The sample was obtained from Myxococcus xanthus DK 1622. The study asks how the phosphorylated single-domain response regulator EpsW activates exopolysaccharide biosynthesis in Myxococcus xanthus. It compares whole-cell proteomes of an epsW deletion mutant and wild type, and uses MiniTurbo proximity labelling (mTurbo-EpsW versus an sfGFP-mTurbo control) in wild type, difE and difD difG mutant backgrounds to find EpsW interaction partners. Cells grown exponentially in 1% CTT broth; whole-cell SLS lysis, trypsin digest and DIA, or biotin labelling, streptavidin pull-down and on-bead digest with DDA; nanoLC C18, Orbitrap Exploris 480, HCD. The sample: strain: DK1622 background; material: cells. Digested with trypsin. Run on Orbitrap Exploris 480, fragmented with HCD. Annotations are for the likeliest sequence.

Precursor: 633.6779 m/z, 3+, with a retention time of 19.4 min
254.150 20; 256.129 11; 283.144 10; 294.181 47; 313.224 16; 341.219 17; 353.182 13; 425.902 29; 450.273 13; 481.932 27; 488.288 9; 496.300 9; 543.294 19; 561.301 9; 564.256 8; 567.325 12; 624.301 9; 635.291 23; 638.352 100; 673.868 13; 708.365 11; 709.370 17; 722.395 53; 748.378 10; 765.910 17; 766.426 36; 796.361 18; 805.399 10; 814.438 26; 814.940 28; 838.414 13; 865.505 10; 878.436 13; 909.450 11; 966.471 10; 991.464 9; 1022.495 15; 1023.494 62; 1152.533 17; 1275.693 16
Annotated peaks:
* 638.352 = y(13)^2
* 722.395 = y(15)^2
* 766.426 = y(7)
* 814.940 = y(17)^2 isotope
* 814.438 = y(17)^2
* 254.150 = b(3)-H2O
* 543.294 = y(17)^3
* 765.910 = y(16)^2
* 1275.693 = y(13)
* 673.868 = y(14)^2
* 353.182 = int. APSP
* 256.129 = int. SAP
* 865.505 = y(8)
* 496.300 = y(4)
Interpretation: LSAPSPAPAGNAVQAAHAIR [fairly high]
Mods: none | Molecular formula: C82H135N27O25 | Precursor error: -0.2 ppm | Matched intensity: 46% | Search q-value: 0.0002 | Source protein: Transcriptional regulator (MXAN_2475, Q1D9H8) | Residues: 5-24 | Organism: Myxococcus xanthus | Order not fixed by the main ion series: L1-A3, P8-A12, Q14-A16, H17-R20